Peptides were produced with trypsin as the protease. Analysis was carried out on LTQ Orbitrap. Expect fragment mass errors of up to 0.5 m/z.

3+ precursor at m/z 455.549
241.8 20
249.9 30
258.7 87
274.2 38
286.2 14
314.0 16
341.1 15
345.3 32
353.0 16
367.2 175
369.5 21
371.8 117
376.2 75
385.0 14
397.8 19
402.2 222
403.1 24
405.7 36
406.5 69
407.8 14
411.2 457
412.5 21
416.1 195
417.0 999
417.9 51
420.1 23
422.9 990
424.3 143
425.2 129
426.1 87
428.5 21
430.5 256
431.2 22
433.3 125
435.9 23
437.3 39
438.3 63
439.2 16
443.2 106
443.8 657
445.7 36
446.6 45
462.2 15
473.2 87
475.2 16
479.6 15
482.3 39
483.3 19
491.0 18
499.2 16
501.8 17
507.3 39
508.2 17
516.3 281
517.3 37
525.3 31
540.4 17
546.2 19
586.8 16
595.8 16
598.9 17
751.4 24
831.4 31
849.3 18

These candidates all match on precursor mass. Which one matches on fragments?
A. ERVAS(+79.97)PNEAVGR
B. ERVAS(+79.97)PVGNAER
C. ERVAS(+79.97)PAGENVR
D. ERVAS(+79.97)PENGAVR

Candidate D. For the b and y ions, the match counts are 10 for A, 8 for B, 11 for C and 15 for D.

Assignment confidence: 0.99
Peaks accounted for: 422.9 is precursor-H3PO4+++; 516.3 is y5+; 402.2 is y4+; 367.2 is b3-H2O+; 433.3 is b8-H3PO4++; 371.8 is y7++; 473.2 is b8-H2O++; 258.7 is y5++; 376.2 is b7-H3PO4++; 438.3 is b4-H2O+; 274.2 is y2+; 517.3 is y5+ iso1; 345.3 is y3+; 831.4 is b7-H2O+; 525.3 is b5-H3PO4+; 751.4 is b7-H3PO4+; 403.1 is y4+ iso1; 439.2 is b4-H2O+ iso1